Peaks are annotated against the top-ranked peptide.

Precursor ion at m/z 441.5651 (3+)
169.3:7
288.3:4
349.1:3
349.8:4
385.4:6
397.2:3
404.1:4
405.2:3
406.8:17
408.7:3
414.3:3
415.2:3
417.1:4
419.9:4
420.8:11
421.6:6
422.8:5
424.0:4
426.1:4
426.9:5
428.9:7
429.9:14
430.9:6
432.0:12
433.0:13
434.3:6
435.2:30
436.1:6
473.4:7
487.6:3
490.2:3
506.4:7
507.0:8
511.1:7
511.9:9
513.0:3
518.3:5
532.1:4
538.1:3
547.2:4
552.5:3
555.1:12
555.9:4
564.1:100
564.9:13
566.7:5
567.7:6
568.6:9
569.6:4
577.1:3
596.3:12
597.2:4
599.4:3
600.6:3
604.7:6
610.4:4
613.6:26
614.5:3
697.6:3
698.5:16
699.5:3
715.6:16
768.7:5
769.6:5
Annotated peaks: 288.3 y2 +IR; 473.4 y4 +QG; 610.4 y5 +H; 564.1 y11^2+; 613.6 y12^2+ +V; 555.1 b6
Sequences that fit:
1. PVDGSVASHQGIR 99%
Mods: none
Calculated monoisotopic mass: 1321.6739 Da
Precursor mass error: -0.3 ppm
Matched intensity: 29%
Bonds covered: 6 of 12
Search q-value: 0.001
Neutral mass: 1321.673 Da
Order taken from the database: D3-V6, A7-S8, Q10-G11, I12-R13

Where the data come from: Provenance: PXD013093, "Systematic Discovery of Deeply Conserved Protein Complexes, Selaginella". Sample organism: Selaginella moellendorffii. Sample details: run type: fraction series; material: green tissue; extract: native protein extract, size exclusion chromatography; fraction: SEC fraction 23. Proteins were cut into peptides with trypsin. Note that the instrument was Orbitrap Fusion Lumos. Fragment masses are of low resolution, good to about 0.5 m/z.